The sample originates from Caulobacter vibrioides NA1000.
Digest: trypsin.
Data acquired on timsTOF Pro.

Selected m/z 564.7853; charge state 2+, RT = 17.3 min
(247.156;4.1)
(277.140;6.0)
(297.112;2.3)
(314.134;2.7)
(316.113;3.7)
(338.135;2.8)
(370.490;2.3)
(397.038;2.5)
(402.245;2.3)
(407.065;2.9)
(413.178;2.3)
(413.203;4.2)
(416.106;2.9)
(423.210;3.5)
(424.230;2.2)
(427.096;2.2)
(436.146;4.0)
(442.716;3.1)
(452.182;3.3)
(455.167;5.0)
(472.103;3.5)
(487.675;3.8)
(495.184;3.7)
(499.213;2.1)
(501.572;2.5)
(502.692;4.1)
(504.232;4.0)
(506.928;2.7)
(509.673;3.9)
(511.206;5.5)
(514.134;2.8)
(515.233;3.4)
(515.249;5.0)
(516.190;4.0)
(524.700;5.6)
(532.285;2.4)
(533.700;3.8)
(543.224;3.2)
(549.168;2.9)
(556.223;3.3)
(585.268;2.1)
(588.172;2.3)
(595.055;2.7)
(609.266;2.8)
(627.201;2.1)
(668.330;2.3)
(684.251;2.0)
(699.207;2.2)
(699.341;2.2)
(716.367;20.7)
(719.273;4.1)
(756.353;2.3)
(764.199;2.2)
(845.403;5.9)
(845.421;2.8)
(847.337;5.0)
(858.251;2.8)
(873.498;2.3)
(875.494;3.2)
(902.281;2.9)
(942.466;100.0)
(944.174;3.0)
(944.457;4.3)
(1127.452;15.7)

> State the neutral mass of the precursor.
It is 1127.556 Da, since (m/z − 1.00728) × 2 gives that value.

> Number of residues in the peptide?
11 amino acid residues.

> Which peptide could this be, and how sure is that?
VSPEGQEGVRA, probability 0.99

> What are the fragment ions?
314.134 is SPE internal | 402.245 is y4 | 413.203 is b4 | 423.210 is y8²⁺ | 515.249 is y10²⁺ | 699.341 is y7-NH3 | 716.367 is y7 | 845.403 is y8 | 942.466 is y9